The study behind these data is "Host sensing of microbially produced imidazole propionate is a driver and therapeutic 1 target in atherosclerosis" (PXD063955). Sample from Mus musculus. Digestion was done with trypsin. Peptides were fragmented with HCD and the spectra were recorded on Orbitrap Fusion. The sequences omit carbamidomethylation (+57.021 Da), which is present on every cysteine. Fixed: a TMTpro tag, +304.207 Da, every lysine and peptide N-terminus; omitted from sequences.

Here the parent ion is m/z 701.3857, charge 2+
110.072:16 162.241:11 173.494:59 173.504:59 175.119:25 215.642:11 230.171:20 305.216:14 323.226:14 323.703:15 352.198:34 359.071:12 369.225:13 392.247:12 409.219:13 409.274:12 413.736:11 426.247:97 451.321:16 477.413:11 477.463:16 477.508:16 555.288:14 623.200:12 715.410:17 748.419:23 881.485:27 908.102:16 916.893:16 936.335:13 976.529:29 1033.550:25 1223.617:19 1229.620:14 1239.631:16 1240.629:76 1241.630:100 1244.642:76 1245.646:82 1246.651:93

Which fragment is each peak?
- y1 +R, 175.119
- y3 +PP, 369.225
- y4 +G, 426.247
- y5 +E, 555.288
- y8 +INV, 881.485
- b1 +S, 392.247
- b4 +EIN, 748.419
- b6 +VE, 976.529
- b7 +G, 1033.550
- y3-NH3, 352.198
- y4-NH3, 409.219
- whole tag, 305.216

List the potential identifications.
SEINVEGPPR
Posterior probability: 0.99

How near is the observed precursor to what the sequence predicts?
Compared with the calculated m/z (701.3865), the error amounts to -1.1 ppm.